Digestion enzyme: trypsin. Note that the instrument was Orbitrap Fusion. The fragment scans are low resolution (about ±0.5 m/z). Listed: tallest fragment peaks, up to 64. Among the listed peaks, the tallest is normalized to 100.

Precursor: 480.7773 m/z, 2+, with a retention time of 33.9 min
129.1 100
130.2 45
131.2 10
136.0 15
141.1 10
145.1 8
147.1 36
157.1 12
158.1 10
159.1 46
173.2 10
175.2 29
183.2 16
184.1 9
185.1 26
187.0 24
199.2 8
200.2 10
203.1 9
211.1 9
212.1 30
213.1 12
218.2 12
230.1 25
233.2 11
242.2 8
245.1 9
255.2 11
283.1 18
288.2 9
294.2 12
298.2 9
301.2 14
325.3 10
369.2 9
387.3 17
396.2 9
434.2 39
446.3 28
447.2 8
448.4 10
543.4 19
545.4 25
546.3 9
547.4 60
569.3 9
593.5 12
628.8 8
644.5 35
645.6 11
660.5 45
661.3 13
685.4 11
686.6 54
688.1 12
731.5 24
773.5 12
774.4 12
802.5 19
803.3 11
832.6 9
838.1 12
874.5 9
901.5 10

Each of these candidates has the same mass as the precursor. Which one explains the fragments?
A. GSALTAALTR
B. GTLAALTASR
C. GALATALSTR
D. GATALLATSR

Candidate D. b and y ions matched in the spectrum: 3 for A, 6 for B, 6 for C and 9 for D.

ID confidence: near certain
Explained peaks:
129.1  b2
175.2  y1
212.1  b3-H2O
230.1  b3
283.1  b4-H2O
301.2  b4
396.2  b5-H2O
434.2  y4
547.4  y5
660.5  y6
661.3  y6 iso1
731.5  y7
832.6  y8